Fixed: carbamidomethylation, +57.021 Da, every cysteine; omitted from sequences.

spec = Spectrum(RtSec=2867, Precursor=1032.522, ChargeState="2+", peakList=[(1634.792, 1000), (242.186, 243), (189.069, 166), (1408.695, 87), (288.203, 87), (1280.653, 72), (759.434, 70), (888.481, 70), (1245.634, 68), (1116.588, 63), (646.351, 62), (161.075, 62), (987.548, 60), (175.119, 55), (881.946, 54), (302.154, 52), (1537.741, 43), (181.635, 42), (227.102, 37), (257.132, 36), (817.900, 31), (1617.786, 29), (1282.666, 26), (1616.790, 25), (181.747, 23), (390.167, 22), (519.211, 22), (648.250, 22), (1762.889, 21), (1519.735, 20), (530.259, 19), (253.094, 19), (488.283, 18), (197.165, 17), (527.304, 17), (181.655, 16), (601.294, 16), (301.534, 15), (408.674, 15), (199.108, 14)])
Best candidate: GMLKPEYEEVELGTAEIR
Confidence in the match: secure
Modified residues: none
Molecular formula: C90H146N22O31S
Calculated monoisotopic mass: 2063.0245 Da
Share of listed intensity explained: 89%
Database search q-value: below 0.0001
Species: Streptomyces peucetius
Measured neutral mass: 2063.029 Da
Residues the ladder does not order: G1-M2, G13-T14, A15-E16
Interpreted peaks: 161.08 = a2, 175.12 = y1, 189.07 = b2, 199.11 = int. PE-CO, 227.10 = int. PE, 242.19 = int. LK, 288.20 = y2, 302.15 = b3, 390.17 = int. PEY, 488.28 = y4, 519.21 = int. PEYE, 527.30 = b5, 646.35 = y6, 648.25 = int. PEYEE, 759.43 = y7, 817.90 = y14 2+, 881.95 = y15 2+, 888.48 = y8, 987.55 = y9, 1116.59 = y10, 1245.63 = y11, 1408.70 = y12, 1519.74 = y13-H2O, 1537.74 = y13, 1616.79 = y14-H2O, 1617.79 = y14-H2O M+1, 1634.79 = y14, 1762.89 = y15

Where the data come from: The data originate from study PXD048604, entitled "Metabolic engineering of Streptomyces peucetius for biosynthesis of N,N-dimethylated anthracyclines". The origin of the sample is Streptomyces peucetius subsp. caesius. Digest: trypsin. The instrument in this experiment was Q Exactive HF; ions were fragmented by HCD.